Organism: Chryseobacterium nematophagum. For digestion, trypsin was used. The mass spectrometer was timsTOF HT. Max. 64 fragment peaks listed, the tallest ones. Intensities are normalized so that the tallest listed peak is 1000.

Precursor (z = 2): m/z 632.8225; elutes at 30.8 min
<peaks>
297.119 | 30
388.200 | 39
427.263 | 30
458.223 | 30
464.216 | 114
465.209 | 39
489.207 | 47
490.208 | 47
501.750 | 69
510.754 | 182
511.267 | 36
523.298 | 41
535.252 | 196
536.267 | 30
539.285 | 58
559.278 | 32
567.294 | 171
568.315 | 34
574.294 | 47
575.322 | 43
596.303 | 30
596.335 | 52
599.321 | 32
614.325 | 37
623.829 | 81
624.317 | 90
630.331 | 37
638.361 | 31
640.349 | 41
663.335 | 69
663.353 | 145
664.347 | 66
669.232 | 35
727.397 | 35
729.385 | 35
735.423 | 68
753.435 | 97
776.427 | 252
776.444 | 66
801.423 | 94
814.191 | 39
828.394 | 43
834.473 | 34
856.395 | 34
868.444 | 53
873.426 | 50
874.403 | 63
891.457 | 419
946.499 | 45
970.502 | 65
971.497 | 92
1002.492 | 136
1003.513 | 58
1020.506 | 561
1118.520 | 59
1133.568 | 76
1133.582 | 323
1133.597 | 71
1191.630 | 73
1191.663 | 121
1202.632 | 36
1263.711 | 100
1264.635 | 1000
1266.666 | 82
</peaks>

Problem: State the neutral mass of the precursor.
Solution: (m/z − 1.00728) × 2 = 1263.630 Da.

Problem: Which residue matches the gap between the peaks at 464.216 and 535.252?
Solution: Observed difference: 71.036. Matching residue: alanine (A). Residue mass: 71.037.

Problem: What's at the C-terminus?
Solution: Lysine, written K.

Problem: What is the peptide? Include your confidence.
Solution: MLEDLKAGMQ[+0.9840]K, 95%

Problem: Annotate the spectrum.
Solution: 388.200 (internal KAGM), 464.216 (y(4)), 489.207 (b(4)), 501.750 (y(9)-H2O^2), 510.754 (y(9)^2), 535.252 (y(5)), 567.294 (y(10)^2), 663.353 (y(6)), 776.427 (y(7)), 801.423 (b(7)), 891.457 (y(8)), 1002.492 (y(9)-H2O), 1020.506 (y(9)), 1118.520 (b(10)), 1133.582 (y(10))

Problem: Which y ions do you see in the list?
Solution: y4, y5, y6, y7, y8, y9 and y10.